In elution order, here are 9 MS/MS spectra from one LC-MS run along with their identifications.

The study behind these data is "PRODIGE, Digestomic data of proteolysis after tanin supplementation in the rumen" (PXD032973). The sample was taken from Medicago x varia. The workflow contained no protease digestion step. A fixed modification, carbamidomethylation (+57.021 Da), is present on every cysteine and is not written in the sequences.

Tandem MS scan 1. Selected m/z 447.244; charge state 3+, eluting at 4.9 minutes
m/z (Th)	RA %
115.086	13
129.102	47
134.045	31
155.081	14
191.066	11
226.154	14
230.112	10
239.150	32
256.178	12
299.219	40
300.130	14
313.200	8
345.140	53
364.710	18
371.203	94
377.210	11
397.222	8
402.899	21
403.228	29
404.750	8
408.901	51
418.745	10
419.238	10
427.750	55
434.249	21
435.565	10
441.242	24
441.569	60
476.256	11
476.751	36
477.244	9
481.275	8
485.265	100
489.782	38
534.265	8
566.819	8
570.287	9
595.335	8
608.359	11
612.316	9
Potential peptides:
1) VRDSRRPKPGGD - secure, 99%
Ion assignments: [(134.045, "y1"), (155.081, "PG internal"), (191.066, "y2"), (226.154, "PK internal"), (239.150, "b2-NH3"), (256.178, "b2"), (345.140, "y4"), (371.203, "b3"), (377.210, "b6-NH3++"), (434.249, "b7++"), (441.242, "p-H2O+++"), (441.569, "p-NH3+++"), (476.256, "y9-H2O++"), (476.751, "y9-NH3++"), (485.265, "y9++"), (489.782, "b8-NH3++"), (534.265, "y10-NH3++"), (566.819, "b10-NH3++"), (570.287, "y6"), (595.335, "b11-NH3++"), (612.316, "y11-NH3++")]

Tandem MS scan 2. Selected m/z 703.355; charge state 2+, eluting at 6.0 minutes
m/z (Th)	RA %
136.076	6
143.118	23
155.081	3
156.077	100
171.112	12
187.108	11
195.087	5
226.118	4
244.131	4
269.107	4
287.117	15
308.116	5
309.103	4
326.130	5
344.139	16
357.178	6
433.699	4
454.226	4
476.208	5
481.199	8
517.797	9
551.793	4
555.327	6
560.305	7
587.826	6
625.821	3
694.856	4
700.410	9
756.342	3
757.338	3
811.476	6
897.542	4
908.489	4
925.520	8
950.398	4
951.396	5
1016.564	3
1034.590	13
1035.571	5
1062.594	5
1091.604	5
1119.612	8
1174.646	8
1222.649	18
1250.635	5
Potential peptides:
1) AVIDRQKNHGMH - probable, 90%
Ion assignments: [(143.118, "a2"), (156.077, "y1"), (171.112, "b2"), (195.087, "HG internal"), (269.107, "y2-H2O"), (287.117, "y2"), (326.130, "y3-H2O"), (344.139, "y3"), (481.199, "y4"), (551.793, "b10-NH3++"), (555.327, "b5"), (560.305, "b10++"), (625.821, "b11++"), (694.856, "p-NH3++"), (811.476, "b7"), (908.489, "b8-NH3"), (925.520, "b8"), (1034.590, "a9"), (1062.594, "b9"), (1091.604, "a10"), (1119.612, "b10"), (1222.649, "a11"), (1250.635, "b11")]

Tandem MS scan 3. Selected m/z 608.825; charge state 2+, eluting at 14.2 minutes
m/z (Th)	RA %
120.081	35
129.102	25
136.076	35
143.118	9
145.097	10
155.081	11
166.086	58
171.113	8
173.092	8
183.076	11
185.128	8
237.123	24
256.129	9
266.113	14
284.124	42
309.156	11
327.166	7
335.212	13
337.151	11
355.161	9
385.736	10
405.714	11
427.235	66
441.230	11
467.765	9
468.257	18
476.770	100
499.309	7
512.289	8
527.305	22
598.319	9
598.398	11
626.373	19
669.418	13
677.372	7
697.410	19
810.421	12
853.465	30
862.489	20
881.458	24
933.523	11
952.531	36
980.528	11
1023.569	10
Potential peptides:
1) [Gln->pyro-Glu]-QATAGKRNAVAF - secure, 99%
Ion assignments: [(120.081, "F immonium"), (155.081, "a2"), (166.086, "y1"), (183.076, "b2"), (237.123, "y2"), (256.129, "a3"), (266.113, "b3-H2O"), (284.124, "b3"), (327.166, "a4"), (337.151, "b4-H2O"), (355.161, "b4"), (405.714, "b8++"), (441.230, "b9++"), (677.372, "y6"), (810.421, "b8"), (853.465, "a9"), (862.489, "y8"), (881.458, "b9"), (933.523, "y9"), (952.531, "a10"), (980.528, "b10")]

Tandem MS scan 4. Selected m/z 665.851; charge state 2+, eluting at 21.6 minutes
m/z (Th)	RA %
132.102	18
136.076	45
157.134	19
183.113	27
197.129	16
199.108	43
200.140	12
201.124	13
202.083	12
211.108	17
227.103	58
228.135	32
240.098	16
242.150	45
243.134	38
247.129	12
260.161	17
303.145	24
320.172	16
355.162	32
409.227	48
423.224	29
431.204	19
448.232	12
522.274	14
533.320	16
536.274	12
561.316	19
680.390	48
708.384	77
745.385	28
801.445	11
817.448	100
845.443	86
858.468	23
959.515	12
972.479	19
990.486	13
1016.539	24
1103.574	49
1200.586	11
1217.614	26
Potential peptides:
1) INSGTINRVEDL - secure, 99%
Ion assignments: [(132.102, "y1"), (200.140, "a2"), (211.108, "b2-NH3"), (228.135, "b2"), (247.129, "y2"), (355.162, "b4-NH3"), (745.385, "y6"), (858.468, "y7"), (959.515, "y8"), (1016.539, "y9"), (1103.574, "y10"), (1200.586, "y11-NH3"), (1217.614, "y11")]
Likely interfering peptide: YRQLFHPEQL [z=2] - y2 260.161, b2 320.172, b3 448.232, b4 561.316, b5 708.384, b6 845.443

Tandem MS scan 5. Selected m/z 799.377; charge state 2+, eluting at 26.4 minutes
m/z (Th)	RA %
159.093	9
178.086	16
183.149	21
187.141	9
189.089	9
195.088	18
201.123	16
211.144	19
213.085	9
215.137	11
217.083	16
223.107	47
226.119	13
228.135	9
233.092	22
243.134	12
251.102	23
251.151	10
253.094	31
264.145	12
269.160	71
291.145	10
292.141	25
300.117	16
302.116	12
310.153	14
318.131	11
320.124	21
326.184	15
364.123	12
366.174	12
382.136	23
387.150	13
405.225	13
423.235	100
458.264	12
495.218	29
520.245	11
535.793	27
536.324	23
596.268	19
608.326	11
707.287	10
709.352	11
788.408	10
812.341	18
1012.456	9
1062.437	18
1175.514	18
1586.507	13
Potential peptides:
1) YSSETLEHDLPGHL - probable, 90%
Ion assignments: [(223.107, "a2"), (233.092, "b2-H2O"), (251.102, "b2"), (251.151, "y2-H2O"), (269.160, "y2"), (292.141, "PGH internal"), (300.117, "SET-H2O internal"), (318.131, "SET internal"), (320.124, "b3-H2O"), (326.184, "y3"), (364.123, "EHD-H2O internal"), (366.174, "HDL internal"), (382.136, "EHD internal"), (405.225, "y4-H2O"), (423.235, "y4"), (495.218, "LEHD internal"), (536.324, "y5"), (788.408, "y7"), (1062.437, "b9"), (1175.514, "b10")]

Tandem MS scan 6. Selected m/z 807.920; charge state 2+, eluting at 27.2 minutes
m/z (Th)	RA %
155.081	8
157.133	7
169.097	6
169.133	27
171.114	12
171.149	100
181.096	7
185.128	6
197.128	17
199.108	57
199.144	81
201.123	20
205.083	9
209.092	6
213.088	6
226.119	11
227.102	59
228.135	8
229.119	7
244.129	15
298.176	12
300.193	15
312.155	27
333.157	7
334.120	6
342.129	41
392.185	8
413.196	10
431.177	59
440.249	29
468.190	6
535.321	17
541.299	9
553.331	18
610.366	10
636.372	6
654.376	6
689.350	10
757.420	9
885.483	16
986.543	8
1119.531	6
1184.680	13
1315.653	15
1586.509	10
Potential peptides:
1) VVTPVDKIGFQPEDA - probable, 90%
Ion assignments: [(171.149, "a2"), (199.144, "b2"), (205.083, "y2"), (298.176, "VTP internal"), (300.193, "b3"), (312.155, "PVD internal"), (333.157, "GFQ internal"), (334.120, "y3"), (342.129, "PED internal"), (431.177, "y4"), (440.249, "PVDK internal"), (553.331, "PVDKI internal"), (1119.531, "y10"), (1184.680, "b11"), (1315.653, "y12")]

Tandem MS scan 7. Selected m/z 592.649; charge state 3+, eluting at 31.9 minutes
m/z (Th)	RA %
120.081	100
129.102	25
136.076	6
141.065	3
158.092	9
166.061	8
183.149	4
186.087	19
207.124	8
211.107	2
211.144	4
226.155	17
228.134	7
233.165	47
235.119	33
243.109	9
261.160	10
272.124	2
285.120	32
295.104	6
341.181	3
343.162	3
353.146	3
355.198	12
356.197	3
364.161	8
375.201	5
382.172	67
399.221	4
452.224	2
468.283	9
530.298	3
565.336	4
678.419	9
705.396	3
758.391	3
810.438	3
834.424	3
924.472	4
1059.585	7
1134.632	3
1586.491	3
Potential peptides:
1) FLNAGVDPKEIPLPHE - probable, 90%
Ion assignments: [(120.081, "F immonium"), (158.092, "NA-CO internal"), (183.149, "IP-CO internal"), (186.087, "NA internal"), (207.124, "PH-CO internal"), (211.144, "IP internal"), (226.155, "PK internal"), (228.134, "LN internal"), (233.165, "a2"), (235.119, "PH internal"), (243.109, "NAG internal"), (261.160, "b2"), (272.124, "GVD internal"), (285.120, "y2"), (341.181, "DPK internal"), (343.162, "AGVD internal"), (355.198, "PKE internal"), (364.161, "y3-H2O"), (375.201, "b3"), (382.172, "y3"), (468.283, "PKEI internal"), (530.298, "y9++"), (565.336, "PKEIP internal"), (678.419, "PKEIPL internal"), (705.396, "y6"), (758.391, "y14++"), (834.424, "y7"), (1059.585, "y9")]

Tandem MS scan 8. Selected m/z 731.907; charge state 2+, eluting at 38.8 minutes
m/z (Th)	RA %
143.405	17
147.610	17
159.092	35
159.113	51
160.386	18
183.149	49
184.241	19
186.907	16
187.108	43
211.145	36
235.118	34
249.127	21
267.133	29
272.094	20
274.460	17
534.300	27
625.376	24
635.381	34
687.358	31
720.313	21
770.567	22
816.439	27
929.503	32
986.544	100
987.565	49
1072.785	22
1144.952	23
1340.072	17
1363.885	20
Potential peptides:
1) SVLPHPQGLGPLFT - probable, 90%
Ion assignments: [(159.113, "a2"), (187.108, "b2"), (249.127, "y2-H2O"), (267.133, "y2"), (534.300, "b5"), (816.439, "b8"), (929.503, "b9"), (986.544, "b10")]

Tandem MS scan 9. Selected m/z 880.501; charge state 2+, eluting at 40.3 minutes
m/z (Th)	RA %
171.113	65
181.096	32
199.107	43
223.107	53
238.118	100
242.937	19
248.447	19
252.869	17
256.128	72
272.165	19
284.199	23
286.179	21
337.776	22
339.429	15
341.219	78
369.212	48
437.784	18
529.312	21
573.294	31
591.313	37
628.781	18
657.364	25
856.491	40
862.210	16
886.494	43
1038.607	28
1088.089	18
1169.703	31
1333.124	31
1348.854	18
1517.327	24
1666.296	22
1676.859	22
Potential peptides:
1) VAITGSQKALSLPTGIGF - probable, 90%
Ion assignments: [(171.113, "b2"), (223.107, "y2"), (238.118, "PTG-H2O internal"), (256.128, "PTG internal"), (284.199, "b3"), (286.179, "AIT internal"), (369.212, "LPTG internal"), (573.294, "y6-H2O"), (591.313, "y6"), (657.364, "b7"), (856.491, "b9"), (886.494, "y9-H2O"), (1038.607, "b11-H2O"), (1169.703, "b12")]